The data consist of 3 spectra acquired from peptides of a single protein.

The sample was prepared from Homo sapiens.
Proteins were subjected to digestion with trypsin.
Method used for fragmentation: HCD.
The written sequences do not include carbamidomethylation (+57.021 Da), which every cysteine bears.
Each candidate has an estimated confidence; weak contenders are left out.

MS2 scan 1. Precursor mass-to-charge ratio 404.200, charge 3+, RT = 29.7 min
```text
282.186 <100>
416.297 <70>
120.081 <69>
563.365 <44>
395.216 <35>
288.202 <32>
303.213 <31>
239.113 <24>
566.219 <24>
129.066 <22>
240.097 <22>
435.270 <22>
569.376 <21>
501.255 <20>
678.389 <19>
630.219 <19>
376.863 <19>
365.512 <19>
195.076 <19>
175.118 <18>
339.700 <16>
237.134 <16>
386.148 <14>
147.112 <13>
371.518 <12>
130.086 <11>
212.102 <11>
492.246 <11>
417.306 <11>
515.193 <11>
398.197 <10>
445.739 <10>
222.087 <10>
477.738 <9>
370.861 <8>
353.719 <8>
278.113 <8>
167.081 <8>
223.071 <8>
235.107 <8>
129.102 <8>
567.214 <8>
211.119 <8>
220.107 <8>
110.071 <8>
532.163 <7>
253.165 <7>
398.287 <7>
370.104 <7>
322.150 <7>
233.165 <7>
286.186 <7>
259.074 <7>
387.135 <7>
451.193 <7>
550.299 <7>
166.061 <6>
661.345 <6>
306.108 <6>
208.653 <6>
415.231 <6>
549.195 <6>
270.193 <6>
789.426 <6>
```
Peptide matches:
  QQM[Oxidation]EDFLRK (firm)
Assigned peaks: y1 147.11, y2 303.21, y3 416.30, y3(2+) 208.65, y4 563.37, y4(2+) 282.19, y5 678.39, y5(2+) 339.70, y7(2+) 477.74, y1-18 129.10, y1-17 130.09, y2-17 286.19, y3-18 398.29, y6-18 789.43, y6-18(2+) 395.22, y7-64(2+) 445.74, b2-18 239.11, b2-17 240.10, b3-18 386.15, b3-17 387.14, b4-18 515.19, b5-18 630.22, p-18(3+) 398.20, internal LR 270.19, imm. F 120.08

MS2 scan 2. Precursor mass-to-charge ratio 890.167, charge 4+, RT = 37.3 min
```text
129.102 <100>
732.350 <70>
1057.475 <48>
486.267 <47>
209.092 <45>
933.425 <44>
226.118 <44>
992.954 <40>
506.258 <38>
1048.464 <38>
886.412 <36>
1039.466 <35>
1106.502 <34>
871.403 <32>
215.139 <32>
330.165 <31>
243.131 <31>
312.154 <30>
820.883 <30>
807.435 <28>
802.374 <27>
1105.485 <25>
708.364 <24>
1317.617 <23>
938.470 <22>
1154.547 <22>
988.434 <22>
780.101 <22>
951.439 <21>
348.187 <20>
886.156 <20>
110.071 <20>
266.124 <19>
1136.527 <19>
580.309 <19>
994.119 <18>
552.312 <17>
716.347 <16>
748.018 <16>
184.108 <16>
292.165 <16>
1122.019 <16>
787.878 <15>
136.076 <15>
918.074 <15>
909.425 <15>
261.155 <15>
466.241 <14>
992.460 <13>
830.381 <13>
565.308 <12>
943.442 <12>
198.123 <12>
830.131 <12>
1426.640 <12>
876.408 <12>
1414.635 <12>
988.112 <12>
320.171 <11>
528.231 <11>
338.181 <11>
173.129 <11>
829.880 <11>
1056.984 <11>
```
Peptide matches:
  LESIHQVMSEYKENETPRNPQNSNPEGTSNK (firm)
Assigned peaks: y2 261.16, y3 348.19, y5 506.26, y7 732.35, y9 933.43, y18(2+) 992.46, y19(2+) 1056.98, b2 243.13, b3 330.17, b5 580.31, b6 708.36, b7 807.44, b8 938.47, b10 1154.55, b11 1317.62, b13(2+) 787.88, b15(2+) 909.43, y1-18 129.10, y19-17(2+) 1048.46, b3-18 312.15, b10-18 1136.53, b16-17(2+) 951.44, a2 215.14, a5 552.31, internal SIH-18 320.17, internal SIH 338.18, internal SIHQ 466.24, imm. H 110.07, imm. Y 136.08

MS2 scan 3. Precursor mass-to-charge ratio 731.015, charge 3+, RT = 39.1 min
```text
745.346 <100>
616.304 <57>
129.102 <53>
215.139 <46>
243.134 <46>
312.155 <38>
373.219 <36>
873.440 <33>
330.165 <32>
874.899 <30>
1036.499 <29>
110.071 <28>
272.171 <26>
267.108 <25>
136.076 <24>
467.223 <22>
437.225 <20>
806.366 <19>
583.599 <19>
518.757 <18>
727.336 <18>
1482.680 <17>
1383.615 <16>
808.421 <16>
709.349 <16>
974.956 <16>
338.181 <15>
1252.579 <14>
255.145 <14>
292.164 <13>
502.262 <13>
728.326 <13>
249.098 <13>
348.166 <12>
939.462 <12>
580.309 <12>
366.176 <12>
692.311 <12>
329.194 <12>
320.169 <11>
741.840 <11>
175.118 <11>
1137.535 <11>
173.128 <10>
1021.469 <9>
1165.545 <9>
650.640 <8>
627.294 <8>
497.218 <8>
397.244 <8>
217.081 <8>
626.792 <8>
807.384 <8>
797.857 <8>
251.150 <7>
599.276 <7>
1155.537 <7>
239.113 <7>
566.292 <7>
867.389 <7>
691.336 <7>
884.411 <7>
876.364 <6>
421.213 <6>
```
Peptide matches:
  LESIHQ[Deamidated]VMSEYKENETPR (firm)
Assigned peaks: y1 175.12, y2 272.17, y3 373.22, y4 502.26, y5 616.30, y6 745.35, y7 873.44, y7(2+) 437.23, y8 1036.50, y8(2+) 518.76, y9 1165.55, y10 1252.58, y10(2+) 626.79, y11 1383.62, y11(2+) 692.31, y12 1482.68, y12(2+) 741.84, y13(2+) 806.37, y14(2+) 874.90, y16(2+) 974.96, b2 243.13, b3 330.17, b5 580.31, b6 709.35, b7 808.42, b8 939.46, b10 1155.54, y2-17 255.15, y5-17 599.28, y6-18 727.34, y6-17 728.33, y13-17(2+) 797.86, b3-18 312.16, b6-18 691.34, b10-18 1137.54, a2 215.14, internal ES 217.08, internal HQ[Deamidated]-28 239.11, internal IH 251.15, internal HQ[Deamidated] 267.11, internal YK 292.16, internal SIH-18 320.17, internal SIH 338.18, internal HQ[Deamidated]V 366.18, internal ESIH 467.22, internal HQ[Deamidated]VM 497.22, imm. H 110.07, imm. Y 136.08, y10(2+) isotope 627.29

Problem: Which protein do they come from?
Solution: Putative ankyrin repeat domain-containing protein 26-like protein (ANKRD26P1, Q6NSI1).

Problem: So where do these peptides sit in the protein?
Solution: QQMEDFLRK (195-203), LESIHQVMSEYKENETPR (213-230), LESIHQVMSEYKENETPRNPQNSNPEGTSNK (213-243).

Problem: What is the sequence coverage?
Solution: 40 of 321 residues covered (12%).